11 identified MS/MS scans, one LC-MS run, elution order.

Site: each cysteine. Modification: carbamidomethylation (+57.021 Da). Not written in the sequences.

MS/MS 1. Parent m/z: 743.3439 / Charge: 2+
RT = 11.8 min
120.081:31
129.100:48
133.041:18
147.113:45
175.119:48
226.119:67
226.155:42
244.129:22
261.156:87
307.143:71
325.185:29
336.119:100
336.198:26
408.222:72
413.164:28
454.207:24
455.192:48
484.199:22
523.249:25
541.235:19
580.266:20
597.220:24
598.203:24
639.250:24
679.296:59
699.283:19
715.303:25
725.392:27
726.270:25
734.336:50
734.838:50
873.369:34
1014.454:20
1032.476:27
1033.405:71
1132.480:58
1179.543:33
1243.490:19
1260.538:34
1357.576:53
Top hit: KPQVCSASSSFCK
Conf.: 0.99
Formula: C61H100N18O21S2 | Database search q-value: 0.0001
Fragment matches: y1 (147.11), y2 (307.14), y3 (454.21), y4 (541.24), y6 (715.30), y8 (873.37), y9 (1033.41), y10 (1132.48), y11 (1260.54), y12 (1357.58), y12^2+ (679.30), b2 (226.16), b10 (1032.48), b11 (1179.54), y1-H2O (129.10), y11-NH3 (1243.49), b3-H2O (336.20), b10-H2O (1014.45), p-H2O^2+ (734.34), p-NH3^2+ (734.84), int PQ (226.12), int PQV (325.19), immonium F (120.08), immonium C(cam) (133.04)

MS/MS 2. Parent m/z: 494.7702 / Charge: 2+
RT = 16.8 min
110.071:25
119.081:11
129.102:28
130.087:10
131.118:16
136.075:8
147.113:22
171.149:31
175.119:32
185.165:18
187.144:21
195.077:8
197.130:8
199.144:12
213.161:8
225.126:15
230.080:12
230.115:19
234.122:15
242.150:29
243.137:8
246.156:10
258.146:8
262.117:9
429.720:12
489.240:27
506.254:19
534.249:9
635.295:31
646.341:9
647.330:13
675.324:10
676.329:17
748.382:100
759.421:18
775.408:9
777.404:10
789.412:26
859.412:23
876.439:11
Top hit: TQLEELQK
Conf.: 0.90
Formula: C42H73N11O16 | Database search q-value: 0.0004
Fragment matches: y1 (147.11), y5 (646.34), y6 (759.42), b2 (230.12), y1-H2O (129.10), y1-NH3 (130.09), y2-NH3 (258.15)

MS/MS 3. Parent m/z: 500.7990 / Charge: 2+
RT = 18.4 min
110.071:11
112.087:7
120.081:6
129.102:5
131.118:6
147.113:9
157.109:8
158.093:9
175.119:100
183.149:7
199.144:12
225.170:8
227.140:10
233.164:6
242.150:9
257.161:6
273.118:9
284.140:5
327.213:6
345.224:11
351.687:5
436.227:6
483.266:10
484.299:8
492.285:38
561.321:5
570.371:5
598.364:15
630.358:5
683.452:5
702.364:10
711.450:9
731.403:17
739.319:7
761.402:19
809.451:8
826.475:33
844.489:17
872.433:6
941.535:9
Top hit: RITGGLLDR
Conf.: 0.99
Formula: C42H77N15O13 | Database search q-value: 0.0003
Fragment matches: y1 (175.12), y6 (630.36), y7 (731.40), y8 (844.49), b6 (598.36), b7 (711.45), b8 (826.48), y1-H2O (157.11), y1-NH3 (158.09), y2-NH3 (273.12), b8-NH3 (809.45), a6 (570.37), a7 (683.45), p-NH3^2+ (492.29), immonium R-NH3 (112.09)

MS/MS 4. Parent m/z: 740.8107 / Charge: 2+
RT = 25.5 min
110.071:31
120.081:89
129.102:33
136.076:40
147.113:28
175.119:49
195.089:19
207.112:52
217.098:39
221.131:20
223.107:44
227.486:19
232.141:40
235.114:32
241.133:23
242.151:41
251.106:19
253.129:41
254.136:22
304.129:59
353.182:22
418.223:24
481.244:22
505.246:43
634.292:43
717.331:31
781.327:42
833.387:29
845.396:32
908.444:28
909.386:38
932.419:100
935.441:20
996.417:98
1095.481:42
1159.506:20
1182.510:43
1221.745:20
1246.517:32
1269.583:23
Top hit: FSSYSQM[+15.9949]ESWGR
Conf.: 0.99
Formula: C64H89N17O22S | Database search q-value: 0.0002
Fragment matches: y1 (175.12), y2 (232.14), y3 (418.22), y4 (505.25), y5 (634.29), y6 (781.33), y7 (909.39), y8 (996.42), y10 (1246.52), y6-CH4SO (717.33), y8-CH4SO (932.42), y9-CH4SO (1095.48), y10-CH4SO (1182.51), b2-H2O (217.10), b3-H2O (304.13), a2 (207.11), immonium F (120.08), immonium Y (136.08)

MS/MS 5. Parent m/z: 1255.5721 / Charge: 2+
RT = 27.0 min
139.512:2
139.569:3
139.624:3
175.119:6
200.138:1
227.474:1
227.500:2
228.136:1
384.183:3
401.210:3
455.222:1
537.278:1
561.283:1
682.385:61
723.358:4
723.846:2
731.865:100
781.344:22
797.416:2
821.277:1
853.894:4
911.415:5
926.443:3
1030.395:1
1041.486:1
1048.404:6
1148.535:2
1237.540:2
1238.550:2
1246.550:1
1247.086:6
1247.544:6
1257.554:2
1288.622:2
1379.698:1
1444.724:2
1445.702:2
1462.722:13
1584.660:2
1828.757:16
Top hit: NLSSATDDEDPPARDEDPLAPER
Conf.: 0.90
Formula: C102H160N30O44 | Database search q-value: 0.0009
Fragment matches: y1 (175.12), y3 (401.21), y6 (682.39), y7 (797.42), y8 (926.44), y9 (1041.49), y13 (1462.72), y13^2+ (731.87), y15^2+ (853.89), y16^2+ (911.42), b2 (228.14), b10 (1048.40), b15 (1584.66), b17 (1828.76), y13-H2O (1444.72), y13-NH3 (1445.70), y13-NH3^2+ (723.36), b4-H2O (384.18), b5-H2O (455.22), b10-H2O (1030.40), a2 (200.14), p-H2O^2+ (1246.55), int PPARD (537.28)

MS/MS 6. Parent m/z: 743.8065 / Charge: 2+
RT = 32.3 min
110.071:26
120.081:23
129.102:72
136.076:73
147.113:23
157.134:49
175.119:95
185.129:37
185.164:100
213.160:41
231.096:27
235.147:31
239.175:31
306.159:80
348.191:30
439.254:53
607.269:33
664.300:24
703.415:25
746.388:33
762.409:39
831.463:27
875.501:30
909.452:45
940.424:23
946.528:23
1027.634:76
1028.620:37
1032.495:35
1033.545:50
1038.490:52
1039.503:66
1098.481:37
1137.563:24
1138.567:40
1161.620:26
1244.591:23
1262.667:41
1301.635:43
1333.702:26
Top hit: DGSEASFEWSSER
Conf.: 0.90
Formula: C62H87N17O26 | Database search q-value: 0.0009
Fragment matches: y1 (175.12), y5 (664.30), y7 (940.42), y9 (1098.48), immonium F (120.08)
Probably co-isolated: LVTEMGTYATQSALSSSRPTK (3+), giving y1 (147.11), b2 (213.16), y7 (762.41), y9 (946.53), y11 (1161.62), y12 (1262.67), y13 (1333.70)

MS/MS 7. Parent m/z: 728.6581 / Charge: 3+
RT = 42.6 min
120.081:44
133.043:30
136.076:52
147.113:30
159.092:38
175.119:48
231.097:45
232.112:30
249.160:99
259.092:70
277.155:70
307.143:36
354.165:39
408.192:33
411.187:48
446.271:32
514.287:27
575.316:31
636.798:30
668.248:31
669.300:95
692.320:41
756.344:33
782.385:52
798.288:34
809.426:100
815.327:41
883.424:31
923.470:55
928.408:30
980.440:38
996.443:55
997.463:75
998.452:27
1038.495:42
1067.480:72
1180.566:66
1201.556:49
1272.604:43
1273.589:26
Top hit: QHNCQFLCVNTLGGFTCK
Conf.: 0.90
Formula: C92H142N28O28S3 | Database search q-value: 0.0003
Fragment matches: y1 (147.11), y2 (307.14), y3 (408.19), y6 (669.30), y7 (782.39), y8 (883.42), y9 (997.46), b5 (668.25), b6 (815.33), b7 (928.41), y9-NH3 (980.44), b6-NH3 (798.29), immonium F (120.08), immonium C(cam) (133.04)
Probably co-isolated: EELGLIEQAYDNPHEALSR (3+), giving y1 (175.12), b2 (259.09), y4 (446.27), y5 (575.32), y7 (809.43), y8 (923.47), y9 (1038.50), y10 (1201.56)

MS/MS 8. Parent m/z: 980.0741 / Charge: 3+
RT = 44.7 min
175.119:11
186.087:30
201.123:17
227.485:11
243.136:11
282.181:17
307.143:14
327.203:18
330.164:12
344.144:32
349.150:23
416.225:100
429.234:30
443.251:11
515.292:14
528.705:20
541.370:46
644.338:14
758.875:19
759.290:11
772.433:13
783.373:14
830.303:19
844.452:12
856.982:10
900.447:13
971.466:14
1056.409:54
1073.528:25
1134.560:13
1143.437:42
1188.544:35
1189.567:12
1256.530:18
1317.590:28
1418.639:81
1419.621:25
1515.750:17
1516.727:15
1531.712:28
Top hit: GQYLSMDTEVDEENALSPEACYECK
Conf.: 0.90
Formula: C121H184N30O49S3 | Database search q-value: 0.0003
Fragment matches: y2 (307.14), y5 (759.29), y6 (830.30), y8 (1056.41), y8^2+ (528.71), y9 (1143.44), y10 (1256.53), b2 (186.09), b3 (349.15), int TEV (330.16), int EVD (344.14)
Probably co-isolated: VSLEITEDGGDSIEVPGSR (2+), giving y1 (175.12), y4 (416.23), b4 (429.23), y5 (515.29), y6 (644.34), y8 (844.45), y12 (1188.54), y13 (1317.59), y14 (1418.64), y15 (1531.71)

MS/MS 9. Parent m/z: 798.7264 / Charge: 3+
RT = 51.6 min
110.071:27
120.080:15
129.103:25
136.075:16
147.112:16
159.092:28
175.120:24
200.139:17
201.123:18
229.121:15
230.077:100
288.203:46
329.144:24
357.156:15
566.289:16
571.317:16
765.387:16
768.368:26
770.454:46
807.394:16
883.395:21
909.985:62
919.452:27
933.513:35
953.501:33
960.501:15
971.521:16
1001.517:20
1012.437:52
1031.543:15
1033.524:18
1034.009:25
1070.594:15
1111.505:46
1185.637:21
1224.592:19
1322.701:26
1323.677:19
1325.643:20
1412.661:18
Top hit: DNVCSPGGATIHALHVLESGGFR
Conf.: 0.90
Formula: C102H160N32O33S | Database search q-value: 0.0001
Fragment matches: y1 (175.12), y7 (765.39), y9 (1001.52), y11 (1185.64), y12 (1322.70), y18^2+ (909.99), y19^2+ (953.50), y20^2+ (1033.52), b2 (230.08), b3 (329.14), immonium H (110.07), immonium F (120.08)

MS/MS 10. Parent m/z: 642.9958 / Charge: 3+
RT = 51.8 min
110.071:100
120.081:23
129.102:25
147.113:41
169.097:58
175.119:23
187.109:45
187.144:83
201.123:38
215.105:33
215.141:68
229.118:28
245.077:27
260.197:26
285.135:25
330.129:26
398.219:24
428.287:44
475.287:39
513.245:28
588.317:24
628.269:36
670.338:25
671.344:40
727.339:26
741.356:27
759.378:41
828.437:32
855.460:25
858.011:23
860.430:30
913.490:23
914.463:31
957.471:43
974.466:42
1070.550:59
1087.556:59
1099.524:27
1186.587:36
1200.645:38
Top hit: VDDIFHILNTGNCPALK
Conf.: 0.99
Formula: C85H135N23O26S | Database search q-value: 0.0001
Fragment matches: y1 (147.11), y2 (260.20), y4 (428.29), y5 (588.32), y7 (759.38), y8 (860.43), y9 (974.47), y10 (1087.56), y11 (1200.65), y16^2+ (914.46), b2 (215.11), b3 (330.13), b6 (727.34), b12^2+ (670.34), y1-H2O (129.10), y10-NH3 (1070.55), b13-H2O^2+ (741.36), a2 (187.11), int PA (169.10), int DI-CO (201.12), int DI (229.12), int FH (285.14), int IFH (398.22), int DIFH (513.25), immonium H (110.07), immonium F (120.08)

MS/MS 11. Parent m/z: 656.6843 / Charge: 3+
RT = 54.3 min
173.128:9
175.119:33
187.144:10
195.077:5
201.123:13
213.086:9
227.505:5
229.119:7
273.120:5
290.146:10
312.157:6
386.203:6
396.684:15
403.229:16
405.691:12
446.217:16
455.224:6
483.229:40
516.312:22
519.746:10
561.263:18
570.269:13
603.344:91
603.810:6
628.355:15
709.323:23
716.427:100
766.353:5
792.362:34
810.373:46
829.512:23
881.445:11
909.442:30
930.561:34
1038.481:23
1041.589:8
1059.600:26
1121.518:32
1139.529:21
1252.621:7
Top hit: RPNDPETVETILSLLDR
Conf.: 0.99
Formula: C84H142N24O30 | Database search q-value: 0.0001
Fragment matches: y1 (175.12), y2 (290.15), y3 (403.23), y4 (516.31), y5 (603.34), y6 (716.43), y7 (829.51), y8 (930.56), y9 (1059.60), b4 (483.23), b6 (709.32), b7 (810.37), b7^2+ (405.69), b8 (909.44), b8^2+ (455.22), b9 (1038.48), b9^2+ (519.75), b10 (1139.53), b10^2+ (570.27), b11 (1252.62), y2-NH3 (273.12), y3-NH3 (386.20), y9-H2O (1041.59), b7-H2O (792.36), b7-H2O^2+ (396.68), b8-H2O^2+ (446.22), b10-H2O (1121.52), b10-H2O^2+ (561.26), a8 (881.45), int TV-CO (173.13), int TV (201.12), int DP (213.09), int VE (229.12)

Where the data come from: The sample was sourced from Bos taurus. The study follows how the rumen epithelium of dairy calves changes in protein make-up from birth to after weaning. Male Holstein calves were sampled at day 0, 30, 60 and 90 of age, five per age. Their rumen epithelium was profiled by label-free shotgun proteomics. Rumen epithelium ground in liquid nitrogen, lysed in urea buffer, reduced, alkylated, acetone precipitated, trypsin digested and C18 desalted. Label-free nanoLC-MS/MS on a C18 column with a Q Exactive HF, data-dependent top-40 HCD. Sample details: strain: Holstein; material: rumen epithelium. Peptides were produced with trypsin as the protease. Acquisition details: instrument Q Exactive HF, fragmentation HCD.